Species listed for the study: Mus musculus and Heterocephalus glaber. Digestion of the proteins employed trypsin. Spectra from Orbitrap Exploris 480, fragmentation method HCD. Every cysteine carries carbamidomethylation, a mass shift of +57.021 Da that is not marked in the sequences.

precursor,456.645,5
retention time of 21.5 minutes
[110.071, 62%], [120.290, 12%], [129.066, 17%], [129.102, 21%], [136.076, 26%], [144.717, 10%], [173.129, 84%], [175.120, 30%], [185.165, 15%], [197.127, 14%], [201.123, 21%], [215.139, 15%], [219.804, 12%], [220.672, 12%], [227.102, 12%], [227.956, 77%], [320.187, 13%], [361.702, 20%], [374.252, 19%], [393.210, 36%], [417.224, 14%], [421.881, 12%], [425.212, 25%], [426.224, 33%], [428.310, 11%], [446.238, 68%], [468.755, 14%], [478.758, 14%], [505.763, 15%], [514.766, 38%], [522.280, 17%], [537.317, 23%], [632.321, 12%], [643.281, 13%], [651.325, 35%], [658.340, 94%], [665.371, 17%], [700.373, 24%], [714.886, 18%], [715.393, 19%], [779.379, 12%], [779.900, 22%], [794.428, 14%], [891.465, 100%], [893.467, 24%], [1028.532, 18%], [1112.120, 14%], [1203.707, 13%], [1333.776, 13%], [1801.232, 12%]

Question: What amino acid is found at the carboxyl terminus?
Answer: That is arginine (R).

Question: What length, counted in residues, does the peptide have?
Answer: 21 amino acid residues.

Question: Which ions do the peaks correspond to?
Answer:
y1+ +R: 175.120
y3+ +AK: 374.252
y4+ +Y: 537.317
y5+ +Q: 665.371
y6+ +E: 794.428
y7+ +P: 891.465
y7++: 446.238
y8+ +H: 1028.532
y8++: 514.766
y11++ +STV: 658.340
y12++ +I: 714.886
b2+ +TV: 201.123
b8++: 361.702
b9++ +E: 426.224
y8-H2O++: 505.763
b9-H2O++: 417.224
a2+: 173.129
int(GA): 129.066
int(PE): 227.102
immonium H: 110.071
immonium Y: 136.076
y12++ iso1: 715.393

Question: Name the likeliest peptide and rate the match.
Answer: TVKHGAGAEISTVHPEQYAKR (99%)

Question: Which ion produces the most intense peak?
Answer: At m/z 891.465 the ion is y7+, which denotes the last 7 residues (PEQYAKR), charge 1+.

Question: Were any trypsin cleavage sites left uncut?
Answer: 2, after K3 and K20.

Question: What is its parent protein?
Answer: Phosphatidylinositol 5-phosphate 4-kinase type-2 gamma (Pip4k2c, Q91XU3, Mus musculus), residues 391 to 411; the same sequence is also encoded elsewhere (other genes: 2).